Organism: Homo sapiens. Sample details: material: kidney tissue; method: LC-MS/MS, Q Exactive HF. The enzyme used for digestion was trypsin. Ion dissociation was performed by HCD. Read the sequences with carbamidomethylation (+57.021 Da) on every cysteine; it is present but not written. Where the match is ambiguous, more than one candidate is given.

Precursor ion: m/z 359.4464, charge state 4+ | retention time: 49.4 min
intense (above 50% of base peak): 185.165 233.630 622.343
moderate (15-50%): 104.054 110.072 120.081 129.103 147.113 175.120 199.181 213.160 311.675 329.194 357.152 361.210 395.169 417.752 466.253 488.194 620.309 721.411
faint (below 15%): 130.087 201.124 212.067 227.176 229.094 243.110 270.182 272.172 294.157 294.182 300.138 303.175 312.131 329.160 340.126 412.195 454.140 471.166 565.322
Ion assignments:
  175.120 y(1)
  272.172 y(2)
  329.194 y(3)
  466.253 y(4)
  233.630 y(4) 2+
  565.322 y(5)
  622.343 y(6)
  311.675 y(6) 2+
  721.411 y(7)
  361.210 y(7) 2+
  417.752 y(8) 2+
  243.110 b(3)
  357.152 b(4)
  488.194 b(5)
  340.126 b(4)-NH3
  471.166 b(5)-NH3
  185.165 internal LV-CO
  199.181 internal LL-CO
  213.160 internal LV
  227.176 internal LL
  229.094 internal NN
  270.182 internal LVG
  294.157 internal GVH
  104.054 imm M
  110.072 imm H
Call: AGNNMLLVGVHGPR
Est. probability: 99%
Competing matches: none found
Chemical formula: C61H103N21O17S; Explained intensity: 77%; Bond coverage: 11 of 13; Protein's organism: Homo sapiens; Measured neutral mass: 1433.756 Da; Order not fixed by the main ion series: A1-N3